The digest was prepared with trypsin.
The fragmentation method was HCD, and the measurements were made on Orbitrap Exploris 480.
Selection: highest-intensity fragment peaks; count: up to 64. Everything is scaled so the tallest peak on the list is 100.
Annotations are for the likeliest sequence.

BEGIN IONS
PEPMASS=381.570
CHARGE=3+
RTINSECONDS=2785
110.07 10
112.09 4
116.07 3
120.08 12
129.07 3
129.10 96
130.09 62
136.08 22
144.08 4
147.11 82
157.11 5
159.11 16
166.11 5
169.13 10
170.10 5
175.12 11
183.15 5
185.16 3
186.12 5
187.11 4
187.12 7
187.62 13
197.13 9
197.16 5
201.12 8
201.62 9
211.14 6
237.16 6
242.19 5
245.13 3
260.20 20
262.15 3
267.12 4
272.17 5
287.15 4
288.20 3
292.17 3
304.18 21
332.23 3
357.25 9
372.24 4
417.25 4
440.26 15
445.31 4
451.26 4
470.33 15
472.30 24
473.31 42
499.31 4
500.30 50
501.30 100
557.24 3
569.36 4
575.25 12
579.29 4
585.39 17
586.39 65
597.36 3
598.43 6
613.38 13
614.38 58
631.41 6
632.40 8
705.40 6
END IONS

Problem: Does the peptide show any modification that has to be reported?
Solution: Modifications to report: none.

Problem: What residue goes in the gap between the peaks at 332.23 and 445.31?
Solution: The gap amounts to 113.08; the matching residue is leucine or isoleucine (L/I) at residue mass 113.08.

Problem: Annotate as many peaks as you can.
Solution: 147.11 -> y1 +K | 332.23 -> y3 +GK | 445.31 -> y4 +L | 705.40 -> y6 +ME | 451.26 -> y8++ +PV | 242.19 -> b2 +KI | 129.10 -> y1-H2O | 130.09 -> y1-NH3 | 211.14 -> b4-NH3++

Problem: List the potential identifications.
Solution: KIPVMELGKK
Match probability: 0.98

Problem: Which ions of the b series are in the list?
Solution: b2.

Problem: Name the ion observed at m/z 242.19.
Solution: Ion: b2. m/z: 242.19. Corresponds to the first 2 residues (KI), charge 1+.

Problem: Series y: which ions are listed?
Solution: y1, y3, y4, y6 and y8.

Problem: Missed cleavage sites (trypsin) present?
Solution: 2 missed, following K1 and K9.